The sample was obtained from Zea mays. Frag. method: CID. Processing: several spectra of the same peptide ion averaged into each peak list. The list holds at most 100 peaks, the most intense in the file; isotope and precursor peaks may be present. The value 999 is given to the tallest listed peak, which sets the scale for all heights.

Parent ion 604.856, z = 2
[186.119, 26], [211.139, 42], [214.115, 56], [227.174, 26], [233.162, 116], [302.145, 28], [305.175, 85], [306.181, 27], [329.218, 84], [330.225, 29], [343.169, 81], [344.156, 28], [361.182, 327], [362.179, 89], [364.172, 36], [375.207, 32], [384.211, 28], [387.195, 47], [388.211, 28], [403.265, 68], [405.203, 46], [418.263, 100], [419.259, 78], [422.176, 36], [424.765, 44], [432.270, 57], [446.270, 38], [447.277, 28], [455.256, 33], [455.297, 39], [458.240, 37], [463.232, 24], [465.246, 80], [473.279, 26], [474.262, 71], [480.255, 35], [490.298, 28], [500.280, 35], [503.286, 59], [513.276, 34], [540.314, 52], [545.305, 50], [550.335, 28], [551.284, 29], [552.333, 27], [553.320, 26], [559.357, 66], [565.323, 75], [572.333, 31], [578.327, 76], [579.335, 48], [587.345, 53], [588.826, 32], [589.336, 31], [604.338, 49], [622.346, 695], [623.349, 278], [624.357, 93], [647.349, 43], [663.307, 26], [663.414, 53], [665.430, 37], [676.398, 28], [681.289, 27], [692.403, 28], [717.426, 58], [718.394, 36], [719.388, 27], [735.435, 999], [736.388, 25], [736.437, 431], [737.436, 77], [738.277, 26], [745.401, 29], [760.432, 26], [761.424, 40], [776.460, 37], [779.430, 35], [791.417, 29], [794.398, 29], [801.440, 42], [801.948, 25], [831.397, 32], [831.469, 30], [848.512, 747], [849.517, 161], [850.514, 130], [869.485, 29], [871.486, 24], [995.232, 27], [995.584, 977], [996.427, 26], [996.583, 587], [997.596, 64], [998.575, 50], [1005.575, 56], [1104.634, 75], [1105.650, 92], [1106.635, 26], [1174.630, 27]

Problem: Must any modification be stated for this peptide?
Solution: Negative.

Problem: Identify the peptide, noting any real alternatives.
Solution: NVFLLGFISAK (confidence 99%)

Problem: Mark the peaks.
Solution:
y3 305.175
y4 418.263
y5 565.323
y6 622.346
y7 735.435
y8 848.512
y8^2 424.765
y9 995.584
b2 214.115
b3 361.182
b4 474.262
b5 587.345
b7 791.417
y7-H2O 717.426
y7-NH3 718.394
y8-NH3 831.469
b3-H2O 343.169
b3-NH3 344.156
a2 186.119
a4 446.270
a5 559.357
internal LL 227.174
internal GFIS 405.203
y3 M+1 306.181
b3 M+1 362.179
y6 M+1 623.349
y6 M+2 624.357
y7-NH3 M+1 719.388
y7 M+1 736.437
y7 M+2 737.436
y8 M+1 849.517
y8 M+2 850.514
y9 M+1 996.583
y9 M+2 997.596

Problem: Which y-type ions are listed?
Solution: y3, y4, y5, y6, y7, y8 and y9.

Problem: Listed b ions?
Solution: b2, b3, b4, b5 and b7.

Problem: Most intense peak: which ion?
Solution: m/z 735.435 represents y7, namely the last 7 residues (LGFISAK), charge 1+.

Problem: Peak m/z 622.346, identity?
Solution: The ion at m/z 622.346 is y6, corresponding to the last 6 residues (GFISAK), charge 1+.